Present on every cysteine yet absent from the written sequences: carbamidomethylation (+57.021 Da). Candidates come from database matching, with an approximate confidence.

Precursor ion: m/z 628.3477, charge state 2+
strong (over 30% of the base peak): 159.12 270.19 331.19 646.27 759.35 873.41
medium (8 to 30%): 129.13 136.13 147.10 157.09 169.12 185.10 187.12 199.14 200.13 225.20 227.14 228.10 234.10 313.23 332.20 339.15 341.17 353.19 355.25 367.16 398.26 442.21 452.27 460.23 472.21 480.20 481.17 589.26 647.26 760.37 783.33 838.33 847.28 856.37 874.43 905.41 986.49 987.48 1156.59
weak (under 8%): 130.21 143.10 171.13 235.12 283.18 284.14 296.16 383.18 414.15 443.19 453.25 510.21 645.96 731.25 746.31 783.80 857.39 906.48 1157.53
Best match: VGLLNIGEEPSK (high, 99%)
Modified residues: none; Formula: C55H94N14O19; Precursor error: -0.9 ppm; Matched intensity: 62%; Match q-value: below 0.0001; Protein match: Phosphate acyltransferase (plsX, Q114K1); Location: 180-191
Identified fragments: 129.13: a2 or y1-H2O | 147.10: y1 | 157.09: b2 | 234.10: y2 | 270.19: b3 | 313.23: y3-H2O | 331.19: y3 | 355.25: a4 | 383.18: b4 | 442.21: y4-H2O | 460.23: y4 | 480.20: b5-NH3 | 589.26: y5 | 646.27: y6 | 647.26: y6 13C | 759.35: y7 | 760.37: y7 13C | 856.37: y8-NH3 | 857.39: y8-NH3 13C | 873.41: y8 | 874.43: y8 13C | 986.49: y9 | 987.48: y9 13C | 1156.59: y11 | 1157.53: y11 13C

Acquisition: The sample under study is from Trichodesmium erythraeum IMS101. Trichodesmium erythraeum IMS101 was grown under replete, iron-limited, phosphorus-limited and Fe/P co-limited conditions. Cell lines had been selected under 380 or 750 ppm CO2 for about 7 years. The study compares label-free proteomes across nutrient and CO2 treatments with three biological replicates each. Proteins extracted, embedded in polyacrylamide tube gel, reduced, alkylated, trypsin digested, peptides extracted; label-free LC-MS/MS on Orbitrap Fusion. Conditions of this sample: strain: IMS101. The digesting enzyme was trypsin. Source instrument: Orbitrap Fusion. The fragment scans are low resolution (about ±0.5 m/z).